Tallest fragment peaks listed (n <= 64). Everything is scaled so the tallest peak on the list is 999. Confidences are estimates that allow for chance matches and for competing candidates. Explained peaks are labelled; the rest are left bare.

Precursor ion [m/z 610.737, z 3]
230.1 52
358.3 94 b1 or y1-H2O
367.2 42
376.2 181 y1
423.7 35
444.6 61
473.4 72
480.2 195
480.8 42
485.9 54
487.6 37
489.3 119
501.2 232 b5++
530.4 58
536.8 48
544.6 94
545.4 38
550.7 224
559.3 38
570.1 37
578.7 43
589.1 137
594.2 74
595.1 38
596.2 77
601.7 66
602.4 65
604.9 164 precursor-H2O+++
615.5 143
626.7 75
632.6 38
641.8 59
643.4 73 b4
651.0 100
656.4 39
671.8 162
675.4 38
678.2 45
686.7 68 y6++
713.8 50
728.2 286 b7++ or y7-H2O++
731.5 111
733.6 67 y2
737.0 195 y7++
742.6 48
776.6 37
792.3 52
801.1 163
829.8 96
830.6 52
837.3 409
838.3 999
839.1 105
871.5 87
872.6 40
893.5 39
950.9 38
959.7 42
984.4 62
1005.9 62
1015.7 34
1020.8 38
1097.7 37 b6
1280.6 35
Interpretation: (tmt)-QTPSK(tmt)PK(tmt)K(tmt)
Probability: 0.90
Next best: none in contention
Modified residues: a TMT 6/10/11-plex tag on the N-terminus, a TMT 6/10/11-plex tag on K5, a TMT 6/10/11-plex tag on K7 and a TMT 6/10/11-plex tag on K8
Formula: C72[13C]16H152N16[15N]4O20
From protein: Denticleless protein homolog (DTL, Q9NZJ0)
Protein's organism: Homo sapiens
Neutral mass: 1829.189 Da
Order not fixed by the main ion series: P3-S4

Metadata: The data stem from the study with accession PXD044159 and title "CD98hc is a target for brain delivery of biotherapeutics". The sample under study is from Homo sapiens. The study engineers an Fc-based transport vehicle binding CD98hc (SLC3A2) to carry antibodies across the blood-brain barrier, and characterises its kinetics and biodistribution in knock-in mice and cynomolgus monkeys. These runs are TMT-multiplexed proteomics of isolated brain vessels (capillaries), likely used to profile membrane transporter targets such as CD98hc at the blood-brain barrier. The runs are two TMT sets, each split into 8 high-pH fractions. The protease here was trypsin. Tandem mass spectra were obtained on Orbitrap Fusion by means of CID fragmentation. The fragment scans are low resolution (about ±0.5 m/z).